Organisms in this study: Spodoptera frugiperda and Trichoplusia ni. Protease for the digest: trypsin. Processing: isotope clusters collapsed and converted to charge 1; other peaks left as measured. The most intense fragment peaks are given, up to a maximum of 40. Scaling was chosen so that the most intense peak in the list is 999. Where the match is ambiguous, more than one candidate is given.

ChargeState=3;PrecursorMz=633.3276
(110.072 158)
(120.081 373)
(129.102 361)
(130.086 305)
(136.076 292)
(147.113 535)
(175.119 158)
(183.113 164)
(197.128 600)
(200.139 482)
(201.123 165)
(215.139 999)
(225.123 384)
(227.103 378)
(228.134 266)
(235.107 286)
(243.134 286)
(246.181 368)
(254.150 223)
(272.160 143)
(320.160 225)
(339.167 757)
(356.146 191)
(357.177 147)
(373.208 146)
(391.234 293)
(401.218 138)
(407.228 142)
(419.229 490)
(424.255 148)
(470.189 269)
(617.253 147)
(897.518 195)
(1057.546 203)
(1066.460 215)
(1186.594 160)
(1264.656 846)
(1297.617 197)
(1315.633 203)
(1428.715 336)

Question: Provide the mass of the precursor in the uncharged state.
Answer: Multiplying (m/z − 1.00728) by 3 gives a neutral mass of 1896.961 Da.

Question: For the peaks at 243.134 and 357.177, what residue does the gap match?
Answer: With a residue mass of 114.043, asparagine (N) matches the gap of 114.043.

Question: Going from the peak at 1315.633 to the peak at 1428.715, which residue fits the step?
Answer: The two peaks differ by 113.082; this matches leucine or isoleucine (L/I), residue mass 113.084.

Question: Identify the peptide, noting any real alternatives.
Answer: ELNILEEC(+57.02)HNTVTVVK 99%

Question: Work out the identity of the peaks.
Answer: Imm-H 110.072, y1-H2O 129.102, y1-NH3 130.086, y1 147.113, TV-H2O internal 183.113, LN-CO internal 200.139, TV internal 201.123, a2 215.139, b2-H2O 225.123, LN internal 228.134, b2 243.134, y2 246.181, b3-H2O 339.167, b3 357.177, y8 897.518, y9 1057.546, y10 1186.594, y11-H2O 1297.617, y11 1315.633, y12 1428.715

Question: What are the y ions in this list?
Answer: y1, y2, y8, y9, y10, y11 and y12.

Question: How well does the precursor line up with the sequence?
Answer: Using the theoretical m/z of 633.3278, one obtains an error of -0.3 ppm.

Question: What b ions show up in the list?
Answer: b2 and b3.